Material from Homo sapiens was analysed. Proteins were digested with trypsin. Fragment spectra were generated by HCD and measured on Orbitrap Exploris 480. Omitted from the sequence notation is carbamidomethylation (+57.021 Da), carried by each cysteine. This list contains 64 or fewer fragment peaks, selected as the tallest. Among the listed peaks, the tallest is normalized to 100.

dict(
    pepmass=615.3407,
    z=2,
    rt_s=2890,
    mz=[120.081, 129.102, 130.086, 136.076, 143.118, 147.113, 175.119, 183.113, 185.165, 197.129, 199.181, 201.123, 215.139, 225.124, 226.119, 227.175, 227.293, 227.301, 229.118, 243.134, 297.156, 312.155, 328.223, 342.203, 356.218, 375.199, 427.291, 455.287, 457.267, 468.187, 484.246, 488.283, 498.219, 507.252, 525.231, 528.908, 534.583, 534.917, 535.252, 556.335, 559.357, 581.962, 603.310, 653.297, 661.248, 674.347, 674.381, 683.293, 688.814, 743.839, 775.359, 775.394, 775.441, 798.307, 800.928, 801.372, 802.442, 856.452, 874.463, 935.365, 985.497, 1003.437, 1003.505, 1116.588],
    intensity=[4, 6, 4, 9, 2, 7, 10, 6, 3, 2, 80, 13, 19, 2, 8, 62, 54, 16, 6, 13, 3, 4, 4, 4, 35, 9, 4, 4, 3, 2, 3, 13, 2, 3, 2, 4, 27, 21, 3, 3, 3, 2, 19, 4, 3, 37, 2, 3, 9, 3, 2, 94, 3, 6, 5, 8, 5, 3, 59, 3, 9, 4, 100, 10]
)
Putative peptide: LLEVTADLAER - 99%
Elemental formula: C53H92N14O19
Precursor mass error: +0.4 ppm
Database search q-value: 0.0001
Protein: Smoothelin (SMTN, P53814)
Protein positions: 17-27
Interpreted peaks: y(9) = 1003.505; y(7) = 775.394; a(2) = 199.181; b(2) = 227.175; y(8) = 874.463; y(6) = 674.347; b(3) = 356.218; int(LE-CO) = 215.139; y(5) = 603.310; int(VT) = 201.123; int(LE) = 243.134; y(4) = 488.283; y(1) = 175.119; y(10) = 1116.588; y(9)-H2O = 985.497; y(3) = 375.199; int(VT-H2O) = 183.113; int(EV) = 229.118; a(3) = 328.223; b(4) = 455.287; int(LEV) = 342.203; a(4) = 427.291; b(5) = 556.335; y(8)-H2O = 856.452; int(LE-H2O) = 225.124